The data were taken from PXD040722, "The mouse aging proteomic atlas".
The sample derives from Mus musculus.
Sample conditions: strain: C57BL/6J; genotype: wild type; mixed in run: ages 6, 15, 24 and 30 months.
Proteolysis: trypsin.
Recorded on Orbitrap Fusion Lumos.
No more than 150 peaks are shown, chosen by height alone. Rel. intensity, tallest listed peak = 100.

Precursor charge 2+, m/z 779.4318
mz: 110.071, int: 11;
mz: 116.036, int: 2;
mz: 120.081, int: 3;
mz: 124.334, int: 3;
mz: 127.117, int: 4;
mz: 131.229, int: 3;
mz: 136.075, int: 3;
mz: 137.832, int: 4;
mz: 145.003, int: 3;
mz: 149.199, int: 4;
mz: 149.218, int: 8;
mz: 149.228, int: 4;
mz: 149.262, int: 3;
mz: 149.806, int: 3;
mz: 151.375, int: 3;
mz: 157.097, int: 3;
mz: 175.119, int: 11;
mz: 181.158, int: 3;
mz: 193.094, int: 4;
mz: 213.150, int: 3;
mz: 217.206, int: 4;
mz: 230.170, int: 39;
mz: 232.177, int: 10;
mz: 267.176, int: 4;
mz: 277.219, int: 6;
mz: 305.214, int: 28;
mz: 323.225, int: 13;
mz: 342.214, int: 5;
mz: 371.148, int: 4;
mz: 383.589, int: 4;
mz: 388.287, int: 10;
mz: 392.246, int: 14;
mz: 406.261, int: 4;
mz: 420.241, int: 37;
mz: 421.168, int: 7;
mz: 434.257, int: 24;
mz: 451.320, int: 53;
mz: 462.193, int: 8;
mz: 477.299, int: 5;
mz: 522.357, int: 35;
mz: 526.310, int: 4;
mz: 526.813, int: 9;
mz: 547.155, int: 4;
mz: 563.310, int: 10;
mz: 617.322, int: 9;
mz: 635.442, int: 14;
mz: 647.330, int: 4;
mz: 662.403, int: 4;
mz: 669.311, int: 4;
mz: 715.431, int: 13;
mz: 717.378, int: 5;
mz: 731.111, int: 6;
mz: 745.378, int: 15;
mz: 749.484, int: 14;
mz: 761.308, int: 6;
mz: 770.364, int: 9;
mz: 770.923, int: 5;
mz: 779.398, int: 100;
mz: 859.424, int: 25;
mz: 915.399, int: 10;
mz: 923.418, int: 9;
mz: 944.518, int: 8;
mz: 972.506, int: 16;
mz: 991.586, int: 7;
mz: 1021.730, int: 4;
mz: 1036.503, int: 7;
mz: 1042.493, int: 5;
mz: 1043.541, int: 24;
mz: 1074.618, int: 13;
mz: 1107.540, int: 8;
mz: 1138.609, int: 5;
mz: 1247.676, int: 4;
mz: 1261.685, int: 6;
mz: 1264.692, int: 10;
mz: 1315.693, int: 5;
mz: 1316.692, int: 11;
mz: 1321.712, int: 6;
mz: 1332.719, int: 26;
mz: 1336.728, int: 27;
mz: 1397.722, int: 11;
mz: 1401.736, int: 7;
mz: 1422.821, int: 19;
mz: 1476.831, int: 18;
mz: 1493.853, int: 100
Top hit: (+304.21)-DM(+15.99)NQNLAK(+304.21)
Certainty: 0.99
Modifications: a TMTpro tag on the N-terminus, oxidation on M2 and a TMTpro tag on K8; Formula: C53[13C]14H114N14[15N]4O21S; Theoretical neutral mass: 1556.8478 Da; Error: +0.8 ppm; Matched intensity: 33%; Cleavages seen: 6 of 7; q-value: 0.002; From protein: Monofunctional C1-tetrahydrofolate synthase, mitochondrial (Mthfd1l, Q3V3R1); Protein positions: 112-119; Taxon: Mus musculus; Precursor neutral mass: 1556.849 Da
Ions assigned: 305.214 = tag ion, 392.246 = a1+, 420.241 = b1+, 451.320 = y1+, 522.357 = y2+, 617.322 = b3-CH4SO+, 635.442 = y3+, 745.378 = b4-CH4SO+, 749.484 = y4+, 770.923 = precursor-NH3++, 859.424 = b5-CH4SO+, 923.418 = b5+, 972.506 = b6-CH4SO+, 991.586 = y6+, 1036.503 = b6+, 1043.541 = b7-CH4SO+, 1074.618 = y7-CH4SO+, 1107.540 = b7+, 1138.609 = y7+